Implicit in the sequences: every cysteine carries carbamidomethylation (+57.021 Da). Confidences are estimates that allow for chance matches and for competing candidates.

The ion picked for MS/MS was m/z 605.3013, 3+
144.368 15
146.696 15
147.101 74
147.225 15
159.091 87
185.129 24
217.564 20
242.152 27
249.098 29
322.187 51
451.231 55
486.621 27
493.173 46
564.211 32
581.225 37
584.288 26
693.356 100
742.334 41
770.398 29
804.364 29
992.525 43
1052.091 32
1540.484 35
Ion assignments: 322.187 y2; 451.231 y3; 693.356 y5; 992.525 y7; 581.225 b5; 249.098 b2-NH3; 493.173 b4-NH3; 564.211 b5-NH3; 804.364 b7-H2O; 185.129 internal AI; 242.152 internal IQ; 159.091 imm. W
Best match: QHEDAIQWLLEEFR (confidence 0.90)
Modified residues: none
Chemical formula: C82H120N22O25
Calculated monoisotopic mass: 1812.8795 Da
Precursor mass error: +1.4 ppm
Cleavages seen: 5 of 13
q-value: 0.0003
Source protein: Ent-kaurene oxidase (MMYC01_210433, A0A175VNS5)
Residues: 284-297
Organism: Madurella mycetomatis
Order not fixed by the main ion series: Q1-A5, I6-Q7, W8-L9, L10-E11, F13-R14

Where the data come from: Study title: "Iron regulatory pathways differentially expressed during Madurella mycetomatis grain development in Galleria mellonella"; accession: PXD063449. Organism: Madurella mycetomatis. Recorded for this sample: strain: MM55; material: mycelia; treatment: iron limitation; time: 7 days; medium: iron-deplete yeast nitrogen base with glucose and glutamine, pH 6.5; extract: SDS lysate, FASP tryptic digest. Enzyme used for proteolysis: trypsin. Instrument = Q Exactive; fragmentation = HCD.